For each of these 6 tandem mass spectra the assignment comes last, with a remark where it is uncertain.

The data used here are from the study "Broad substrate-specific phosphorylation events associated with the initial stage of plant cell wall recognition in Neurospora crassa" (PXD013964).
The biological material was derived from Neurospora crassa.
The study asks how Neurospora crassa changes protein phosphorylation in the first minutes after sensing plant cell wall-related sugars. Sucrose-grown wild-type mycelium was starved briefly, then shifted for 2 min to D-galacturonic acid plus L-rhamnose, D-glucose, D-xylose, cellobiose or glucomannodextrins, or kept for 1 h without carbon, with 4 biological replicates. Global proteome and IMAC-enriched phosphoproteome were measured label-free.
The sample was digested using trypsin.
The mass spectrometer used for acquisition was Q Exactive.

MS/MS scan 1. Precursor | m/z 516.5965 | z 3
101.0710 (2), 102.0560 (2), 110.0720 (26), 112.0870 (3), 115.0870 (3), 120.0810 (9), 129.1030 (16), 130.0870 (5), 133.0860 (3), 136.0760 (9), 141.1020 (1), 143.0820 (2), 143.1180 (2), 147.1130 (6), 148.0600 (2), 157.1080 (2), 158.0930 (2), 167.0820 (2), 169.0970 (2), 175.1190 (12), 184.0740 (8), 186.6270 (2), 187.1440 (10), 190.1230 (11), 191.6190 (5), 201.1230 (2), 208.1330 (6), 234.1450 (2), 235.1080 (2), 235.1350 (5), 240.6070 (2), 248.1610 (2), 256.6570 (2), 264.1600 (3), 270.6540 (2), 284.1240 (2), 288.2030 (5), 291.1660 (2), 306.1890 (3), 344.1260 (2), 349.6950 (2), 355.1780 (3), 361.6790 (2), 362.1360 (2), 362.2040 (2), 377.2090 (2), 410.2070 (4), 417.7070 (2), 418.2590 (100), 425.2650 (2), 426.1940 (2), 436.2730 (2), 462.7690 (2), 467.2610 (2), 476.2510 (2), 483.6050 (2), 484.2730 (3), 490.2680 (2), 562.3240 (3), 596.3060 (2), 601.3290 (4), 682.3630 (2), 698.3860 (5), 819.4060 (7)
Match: RRS(ph)ISTAVAYAGSK as its M+1 isotope (0.85)
Modifications: phosphorylation on S3
Share of listed intensity explained: 18%
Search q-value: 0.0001
Residues the ladder does not order: I4-V8, A9-Y10
Labelled peaks: immonium R-NH3 at 112.0870, y1-H2O at 129.1030, y1-NH3 at 130.0870, immonium Y at 136.0760, y1 at 147.1130, b2^2 at 157.1080, b3-H3PO4^2 at 191.6190, y2 at 234.1450, b3^2 at 240.6070, b4-H3PO4^2 at 248.1610, y3 at 291.1660, y4 at 362.2040, b7-H2O^2 at 417.7070, b9-H3PO4^2 at 462.7690, precursor-H3PO4^3 at 483.6050, y6 at 596.3060

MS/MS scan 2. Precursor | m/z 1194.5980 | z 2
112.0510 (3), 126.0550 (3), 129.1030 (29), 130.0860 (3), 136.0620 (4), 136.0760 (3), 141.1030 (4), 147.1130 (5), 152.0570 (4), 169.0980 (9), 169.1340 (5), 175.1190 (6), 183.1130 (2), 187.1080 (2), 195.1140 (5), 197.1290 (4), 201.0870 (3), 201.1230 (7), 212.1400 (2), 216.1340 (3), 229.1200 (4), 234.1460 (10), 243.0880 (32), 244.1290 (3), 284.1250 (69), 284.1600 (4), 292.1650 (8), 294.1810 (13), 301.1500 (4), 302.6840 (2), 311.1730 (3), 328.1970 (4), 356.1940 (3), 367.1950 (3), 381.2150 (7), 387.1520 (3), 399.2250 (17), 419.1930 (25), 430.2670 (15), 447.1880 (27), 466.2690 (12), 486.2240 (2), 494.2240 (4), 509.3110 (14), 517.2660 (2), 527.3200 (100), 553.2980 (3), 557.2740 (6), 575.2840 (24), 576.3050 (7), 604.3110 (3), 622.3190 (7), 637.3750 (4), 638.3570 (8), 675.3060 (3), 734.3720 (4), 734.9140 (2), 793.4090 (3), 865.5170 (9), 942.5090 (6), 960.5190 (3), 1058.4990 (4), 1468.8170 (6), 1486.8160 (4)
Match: EVPADYKPPTAVSS(ph)PIQPPVSK as its M+1 isotope (0.50) or EVPADYKPPTAVS(ph)SPIQPPVSK as its M+1 isotope (0.30) or EVPADYKPPT(ph)AVSSPIQPPVSK as its M+1 isotope (0.05)
Too few site-determining ions to place the modification firmly.
Labelled peaks, assuming the first: y1-H2O at 129.1030, y1-NH3 at 130.0860, immonium Y at 136.0760, y1 at 147.1130, a2 at 201.1230, y2-H2O at 216.1340, b2 at 229.1200, y2 at 234.1460, int. PAD at 284.1250, int. PVS at 284.1600, int. PPV at 294.1810, int. PPVS at 381.2150, y4 at 430.2670, int. PADY at 447.1880, int. PPTAV at 466.2690, b5-H2O at 494.2240, y5-H2O at 509.3110, y5 at 527.3200, int. PPTAVS at 553.2980, int. PADYK at 575.2840, y6-H2O at 637.3750, y6-NH3 at 638.3570, b6 at 675.3060, y8 at 865.5170, y15-H3PO4 at 1486.8160

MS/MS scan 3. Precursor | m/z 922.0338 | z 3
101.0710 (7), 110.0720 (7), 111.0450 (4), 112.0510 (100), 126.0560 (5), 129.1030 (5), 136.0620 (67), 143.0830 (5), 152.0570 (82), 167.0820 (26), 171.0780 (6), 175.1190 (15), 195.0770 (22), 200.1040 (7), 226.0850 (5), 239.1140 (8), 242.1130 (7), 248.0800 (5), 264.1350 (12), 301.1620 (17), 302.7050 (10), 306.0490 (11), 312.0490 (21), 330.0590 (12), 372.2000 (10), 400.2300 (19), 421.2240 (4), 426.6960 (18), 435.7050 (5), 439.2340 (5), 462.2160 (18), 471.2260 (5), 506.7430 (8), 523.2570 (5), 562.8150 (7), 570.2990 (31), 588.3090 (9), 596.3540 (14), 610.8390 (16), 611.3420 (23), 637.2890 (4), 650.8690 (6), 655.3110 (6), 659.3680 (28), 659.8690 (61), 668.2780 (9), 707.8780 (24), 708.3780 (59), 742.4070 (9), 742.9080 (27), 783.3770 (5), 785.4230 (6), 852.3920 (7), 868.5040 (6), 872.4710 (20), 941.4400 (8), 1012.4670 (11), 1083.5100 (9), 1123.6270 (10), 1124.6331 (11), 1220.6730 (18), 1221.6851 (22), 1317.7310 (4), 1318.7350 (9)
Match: HTSISEQSAAAAQDSGSDNGT(ph)PTAGS(ph)R as its M+1 isotope (0.60) or HTSISEQSAAAAQDSGS(ph)DNGTPTAGS(ph)R as its M+1 isotope (0.15) or HTSISEQSAAAAQDS(ph)GSDNGTPTAGS(ph)R as its M+1 isotope (0.10)
Too few site-determining ions to place the modification firmly.
Labelled peaks, assuming the first: immonium Q at 101.0710, immonium H at 110.0720, y1 at 175.1190, b2 at 239.1140, y3-H3PO4 at 301.1620, y4-H3PO4 at 372.2000, b4-H2O at 421.2240, b8-H2O^2 at 426.6960, b8^2 at 435.7050, b4 at 439.2340, b9-H2O^2 at 462.2160, b9^2 at 471.2260, b10^2 at 506.7430, y6-H3PO4 at 570.2990, b6-H2O at 637.2890, b6 at 655.3110, y6 at 668.2780, b7 at 783.3770, b8-H2O at 852.3920, b9 at 941.4400, b10 at 1012.4670, b11 at 1083.5100

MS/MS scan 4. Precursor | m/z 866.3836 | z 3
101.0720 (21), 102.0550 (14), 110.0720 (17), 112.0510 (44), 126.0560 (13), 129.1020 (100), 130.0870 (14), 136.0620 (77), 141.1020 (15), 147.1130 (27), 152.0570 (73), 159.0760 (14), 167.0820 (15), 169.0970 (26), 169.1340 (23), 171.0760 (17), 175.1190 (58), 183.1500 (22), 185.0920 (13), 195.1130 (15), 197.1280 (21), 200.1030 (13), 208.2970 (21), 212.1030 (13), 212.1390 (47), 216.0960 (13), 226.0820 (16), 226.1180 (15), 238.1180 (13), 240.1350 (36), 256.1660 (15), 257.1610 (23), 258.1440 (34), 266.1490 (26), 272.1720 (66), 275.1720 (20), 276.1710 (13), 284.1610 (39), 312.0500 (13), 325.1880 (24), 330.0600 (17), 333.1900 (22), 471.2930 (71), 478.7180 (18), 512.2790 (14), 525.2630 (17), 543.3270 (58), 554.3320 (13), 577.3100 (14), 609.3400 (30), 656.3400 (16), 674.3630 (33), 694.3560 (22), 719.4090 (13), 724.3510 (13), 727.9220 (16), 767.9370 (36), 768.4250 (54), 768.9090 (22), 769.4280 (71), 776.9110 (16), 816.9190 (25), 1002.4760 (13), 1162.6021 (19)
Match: TS(ph)LPPASAGKTPS(ph)PTTYQT(ph)PVQK (0.15) or TS(ph)LPPASAGKT(ph)PSPTTYQT(ph)PVQK (0.10) or TS(ph)LPPASAGKT(ph)PS(ph)PTTYQTPVQK (0.10) or TS(ph)LPPASAGKTPSPT(ph)TYQT(ph)PVQK (0.05)
Too few site-determining ions to place the modification firmly.
Labelled peaks, assuming the first: immonium Q at 101.0720, y1-H2O at 129.1020, y1-NH3 at 130.0870, y1 at 147.1130, b2-H3PO4 at 171.0760, y2-H2O at 257.1610, y2-NH3 at 258.1440, y2 at 275.1720, b3-H3PO4 at 284.1610, y4 at 471.2930, y5-H3PO4 at 554.3320

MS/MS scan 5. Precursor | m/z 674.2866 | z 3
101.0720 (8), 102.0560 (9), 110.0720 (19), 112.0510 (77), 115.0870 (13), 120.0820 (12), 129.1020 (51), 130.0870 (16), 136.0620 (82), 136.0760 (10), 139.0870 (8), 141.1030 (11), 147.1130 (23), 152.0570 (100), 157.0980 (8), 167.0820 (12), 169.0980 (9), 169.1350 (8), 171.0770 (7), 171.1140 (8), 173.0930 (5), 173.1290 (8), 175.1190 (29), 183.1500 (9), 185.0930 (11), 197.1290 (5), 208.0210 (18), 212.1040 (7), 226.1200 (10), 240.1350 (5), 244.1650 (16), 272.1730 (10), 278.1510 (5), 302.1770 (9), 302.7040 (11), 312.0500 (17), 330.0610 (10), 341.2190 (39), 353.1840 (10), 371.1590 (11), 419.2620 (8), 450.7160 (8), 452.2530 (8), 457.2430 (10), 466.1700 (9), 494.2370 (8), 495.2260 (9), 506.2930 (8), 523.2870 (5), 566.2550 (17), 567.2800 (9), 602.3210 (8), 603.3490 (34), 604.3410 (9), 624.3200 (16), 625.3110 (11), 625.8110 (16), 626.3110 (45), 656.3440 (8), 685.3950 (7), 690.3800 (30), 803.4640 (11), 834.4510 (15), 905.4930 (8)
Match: LGS(ph)S(ph)HSNADSTLSPSSGKK as its M+1 isotope (0.30) or LGS(ph)SHS(ph)NADSTLSPSSGKK as its M+1 isotope (0.25) or LGSS(ph)HS(ph)NADSTLSPSSGKK as its M+1 isotope (0.15) or LGS(ph)SHSNADS(ph)TLSPSSGKK as its M+1 isotope (0.05)
Too few site-determining ions to place the modification firmly.
Labelled peaks, assuming the first: immonium H at 110.0720, y1-H2O at 129.1020, y1-NH3 at 130.0870, y1 at 147.1130, b2 at 171.1140, b3-H3PO4 at 240.1350, y6^2 at 302.1770, y4 at 419.2620, b9-H3PO4^2 at 466.1700, y5 at 506.2930, y6 at 603.3490, y7 at 690.3800, y8 at 803.4640

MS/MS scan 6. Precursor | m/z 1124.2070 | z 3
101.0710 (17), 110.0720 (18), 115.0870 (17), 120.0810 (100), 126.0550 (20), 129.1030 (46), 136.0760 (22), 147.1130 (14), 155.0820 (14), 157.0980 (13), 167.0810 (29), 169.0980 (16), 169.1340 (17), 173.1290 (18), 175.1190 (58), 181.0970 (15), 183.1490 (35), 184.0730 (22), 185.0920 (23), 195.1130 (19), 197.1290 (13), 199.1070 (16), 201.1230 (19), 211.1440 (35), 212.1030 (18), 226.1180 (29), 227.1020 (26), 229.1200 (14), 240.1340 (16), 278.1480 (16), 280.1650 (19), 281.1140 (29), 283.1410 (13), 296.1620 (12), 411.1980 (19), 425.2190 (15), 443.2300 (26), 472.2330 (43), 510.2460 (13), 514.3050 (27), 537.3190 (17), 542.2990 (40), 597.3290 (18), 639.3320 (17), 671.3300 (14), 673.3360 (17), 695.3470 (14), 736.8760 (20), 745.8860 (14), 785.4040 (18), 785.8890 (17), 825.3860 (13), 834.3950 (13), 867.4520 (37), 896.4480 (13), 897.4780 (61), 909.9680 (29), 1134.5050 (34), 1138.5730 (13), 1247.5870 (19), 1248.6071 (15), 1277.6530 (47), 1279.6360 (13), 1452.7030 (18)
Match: RTLSSPFDDDIPSIASPPPGT(ph)PGSPPTVNVDR as its M+1 isotope (0.60) or RTLSSPFDDDIPSIASPPPGTPGS(ph)PPTVNVDR as its M+1 isotope (0.10) or RTLSSPFDDDIPSIAS(ph)PPPGTPGSPPTVNVDR as its M+1 isotope (0.05)
Too few site-determining ions to place the modification firmly.
Labelled peaks, assuming the first: immonium F at 120.0810, y1 at 175.1190, y3^2 at 195.1130, int. PPT-H2O at 278.1480, int. PPT at 296.1620, b9^2 at 510.2460, y15-H3PO4^2 at 736.8760, y16-H3PO4^2 at 785.4040, y16-H2O^2 at 825.3860, y16^2 at 834.3950, y8 at 897.4780, b10 at 1134.5050, y11 at 1138.5730, b11 at 1247.5870